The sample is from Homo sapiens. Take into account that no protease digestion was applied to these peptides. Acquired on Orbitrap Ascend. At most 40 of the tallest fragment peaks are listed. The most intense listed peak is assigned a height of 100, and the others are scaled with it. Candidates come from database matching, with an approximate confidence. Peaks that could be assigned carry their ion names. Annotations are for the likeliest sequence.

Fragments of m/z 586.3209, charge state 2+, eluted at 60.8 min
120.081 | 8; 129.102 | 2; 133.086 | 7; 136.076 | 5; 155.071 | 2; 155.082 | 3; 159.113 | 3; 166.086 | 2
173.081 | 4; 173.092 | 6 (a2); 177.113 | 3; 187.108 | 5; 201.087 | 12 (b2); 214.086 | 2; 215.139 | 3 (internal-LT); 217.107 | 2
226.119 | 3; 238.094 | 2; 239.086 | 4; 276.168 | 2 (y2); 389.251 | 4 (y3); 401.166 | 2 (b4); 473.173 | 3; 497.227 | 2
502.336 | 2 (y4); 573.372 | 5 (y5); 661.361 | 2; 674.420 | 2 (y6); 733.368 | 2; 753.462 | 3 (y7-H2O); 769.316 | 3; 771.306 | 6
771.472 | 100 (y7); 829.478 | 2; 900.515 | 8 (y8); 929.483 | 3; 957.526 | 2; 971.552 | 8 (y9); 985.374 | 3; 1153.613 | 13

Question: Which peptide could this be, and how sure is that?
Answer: EAAEPTALLTR
Confidence: 0.99
Next best: none

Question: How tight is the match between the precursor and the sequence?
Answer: The theoretical value, m/z 586.3195, yields a relative error of +2.4 ppm.

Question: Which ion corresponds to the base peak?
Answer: Ion: y7. m/z: 771.472. Corresponds to the last 7 residues (PTALLTR), charge 1+.

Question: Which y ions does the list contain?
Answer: y2, y3, y4, y5, y6, y7, y8 and y9.

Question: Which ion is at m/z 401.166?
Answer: The m/z 401.166 peak is b4, meaning the first 4 residues (EAAE), charge 1+.